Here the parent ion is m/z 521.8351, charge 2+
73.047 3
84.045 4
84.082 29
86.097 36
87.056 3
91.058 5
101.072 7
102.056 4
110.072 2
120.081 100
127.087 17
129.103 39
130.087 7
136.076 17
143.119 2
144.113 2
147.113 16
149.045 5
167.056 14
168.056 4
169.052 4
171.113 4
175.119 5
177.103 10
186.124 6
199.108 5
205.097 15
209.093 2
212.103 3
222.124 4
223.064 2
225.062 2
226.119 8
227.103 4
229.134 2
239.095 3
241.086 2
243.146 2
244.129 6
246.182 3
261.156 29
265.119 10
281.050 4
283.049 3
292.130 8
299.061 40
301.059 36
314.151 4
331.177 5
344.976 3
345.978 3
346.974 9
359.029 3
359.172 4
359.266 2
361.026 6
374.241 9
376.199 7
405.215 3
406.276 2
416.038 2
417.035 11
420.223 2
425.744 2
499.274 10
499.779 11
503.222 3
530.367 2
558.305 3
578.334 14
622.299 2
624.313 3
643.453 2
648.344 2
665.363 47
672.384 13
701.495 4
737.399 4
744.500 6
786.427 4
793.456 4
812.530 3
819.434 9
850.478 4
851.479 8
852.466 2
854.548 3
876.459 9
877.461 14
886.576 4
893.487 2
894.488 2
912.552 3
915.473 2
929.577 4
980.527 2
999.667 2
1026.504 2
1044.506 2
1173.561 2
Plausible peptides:
- LGQTIK[+43.0058]IVK: tentative, 40%
Peak annotations:
y1: 147.113
y2: 246.182
y3: 359.266
y4: 530.367
y5: 643.453
y6: 744.500
y8: 929.577
b2: 171.113
y1-H2O: 129.103
y1-NH3: 130.087
y7-H2O: 854.548
y8-NH3: 912.552
a2: 143.119
immonium Q-NH3: 84.045
immonium K-NH3: 84.082
immonium L/I: 86.097
immonium Q: 101.072

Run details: The biological source of the sample is Enterobacter cloacae. Sample details: strain: ATCC 23355; material: cell lysate; extract: streptavidin enrichment of click-labelled proteins. Protease for the digest: trypsin. MS/MS acquired on Q Exactive Plus. Fragment m/z values are singly charged equivalents where a charge could be assigned, and as recorded otherwise.